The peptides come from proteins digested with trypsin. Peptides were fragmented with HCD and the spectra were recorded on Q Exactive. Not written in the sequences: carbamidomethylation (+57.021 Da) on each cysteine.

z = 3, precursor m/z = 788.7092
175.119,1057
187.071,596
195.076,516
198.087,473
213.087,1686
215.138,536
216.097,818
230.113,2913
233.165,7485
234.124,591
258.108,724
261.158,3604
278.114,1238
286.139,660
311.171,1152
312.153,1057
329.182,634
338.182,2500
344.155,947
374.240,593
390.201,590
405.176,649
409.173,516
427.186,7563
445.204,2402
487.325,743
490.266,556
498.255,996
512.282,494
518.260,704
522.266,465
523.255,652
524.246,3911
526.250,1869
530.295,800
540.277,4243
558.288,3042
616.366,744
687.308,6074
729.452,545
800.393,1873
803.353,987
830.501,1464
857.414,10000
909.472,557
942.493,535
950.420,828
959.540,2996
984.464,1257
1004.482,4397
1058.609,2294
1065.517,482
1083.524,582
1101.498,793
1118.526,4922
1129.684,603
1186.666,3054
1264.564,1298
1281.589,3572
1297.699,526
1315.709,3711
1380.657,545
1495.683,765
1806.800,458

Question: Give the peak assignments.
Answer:
y1 +R: 175.12
y2 +Y: 338.18
y4 +GE: 524.25
y5 +Y: 687.31
y6 +L: 800.39
y7 +G: 857.41
y8 +F: 1004.48
y9 +N: 1118.53
y10 +Y: 1281.59
y11 +V: 1380.66
y12 +D: 1495.68
b2 +TQ: 230.11
b3 +N: 344.16
b4 +T: 445.20
b5 +I: 558.29
b9: 984.46
b10 +V: 1083.52
y9-17: 1101.50
y10-17: 1264.56
b2-17: 213.09
b5-18: 540.28
b10-18: 1065.52
a5: 530.30
internal GE: 187.07
internal NT-18: 198.09
internal TI: 215.14
internal NT: 216.10
internal YN: 278.11
internal NTI-18: 311.17
internal PDV: 312.15
internal NTI: 329.18
internal PDVDV: 526.25

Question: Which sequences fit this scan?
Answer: TQNTIPDVDVYNFGLYGEYR
Posterior probability: 99%
Probably mixed in: FIEGAVETLELLNK [z=2] - b2 261.16, y3 374.24, b3 390.20, y4 487.33, b5 518.26, y5 616.37, y6 729.45, y7 830.50, y8 959.54, y9 1058.61, y11 1186.67, b12 1315.71